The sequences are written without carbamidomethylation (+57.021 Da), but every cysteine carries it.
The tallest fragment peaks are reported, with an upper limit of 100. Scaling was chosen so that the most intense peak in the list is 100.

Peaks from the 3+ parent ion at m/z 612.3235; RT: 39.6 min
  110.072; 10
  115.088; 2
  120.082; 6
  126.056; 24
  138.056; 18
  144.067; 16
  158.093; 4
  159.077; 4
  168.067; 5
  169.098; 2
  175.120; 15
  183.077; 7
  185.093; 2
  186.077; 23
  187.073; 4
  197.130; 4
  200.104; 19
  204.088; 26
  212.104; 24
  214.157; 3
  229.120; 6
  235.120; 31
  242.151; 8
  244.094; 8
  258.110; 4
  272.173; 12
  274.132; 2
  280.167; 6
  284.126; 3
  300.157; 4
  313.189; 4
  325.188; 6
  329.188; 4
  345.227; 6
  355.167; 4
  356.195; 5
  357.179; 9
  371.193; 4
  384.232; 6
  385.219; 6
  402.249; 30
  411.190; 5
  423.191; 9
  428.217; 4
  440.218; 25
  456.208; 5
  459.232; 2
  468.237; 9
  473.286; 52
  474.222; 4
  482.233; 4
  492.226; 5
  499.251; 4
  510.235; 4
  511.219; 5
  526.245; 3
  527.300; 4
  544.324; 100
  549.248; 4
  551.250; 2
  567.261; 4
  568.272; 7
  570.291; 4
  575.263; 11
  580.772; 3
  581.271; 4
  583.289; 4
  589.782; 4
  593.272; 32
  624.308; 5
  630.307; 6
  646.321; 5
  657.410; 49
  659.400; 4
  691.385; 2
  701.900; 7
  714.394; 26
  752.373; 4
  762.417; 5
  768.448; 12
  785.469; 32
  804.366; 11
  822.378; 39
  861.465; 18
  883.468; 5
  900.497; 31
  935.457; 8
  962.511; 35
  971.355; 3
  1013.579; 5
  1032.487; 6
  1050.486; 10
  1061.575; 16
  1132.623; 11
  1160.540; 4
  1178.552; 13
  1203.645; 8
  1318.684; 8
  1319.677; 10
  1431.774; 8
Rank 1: HPSSTTPNLDQLAAGGLR - 99%
PTMs: none | Molecular formula: C77H127N25O27 | Calculated mass: 1833.9333 Da | Matched intensity: 61% | From protein: Arylsulfatase A (ARSA, P15289) | Taxon: Homo sapiens | Order taken from the database: H1-P2, S3-T5, T6-N8, G16-L17
Interpreted peaks: 175.12 y1; 345.23 y3; 402.25 y4; 473.29 y5; 544.32 y6; 657.41 y7; 785.47 y8; 900.50 y9; 1013.58 y10; 235.12 b2; 510.24 b5; 822.38 b8; 935.46 b9; 468.24 b9++; 1050.49 b10; 1178.55 b11; 589.78 b11++; 646.32 b12++; 158.09 y1-NH3; 385.22 y4-NH3; 527.30 y6-NH3; 768.45 y8-NH3; 883.47 y9-NH3; 492.23 b5-H2O; 593.27 b6-H2O; 804.37 b8-H2O; 459.23 b9-H2O++; 1032.49 b10-H2O; 1160.54 b11-H2O; 580.77 b11-H2O++; 581.27 b11-NH3++; 185.09 PS internal; 200.10 AAG internal; 212.10 PN internal; 214.16 QL-CO internal; 229.12 LD internal; 242.15 QL internal; 244.09 DQ internal; 300.16 TTP internal; 313.19 QLA internal; 325.19 PNL internal; 357.18 LDQ internal; 428.22 DQLA internal; 440.22 PNLD internal; 474.22 PSSTT internal; 568.27 PNLDQ internal; 110.07 imm. H

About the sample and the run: Organism(s): Homo sapiens. Dissociation method: HCD.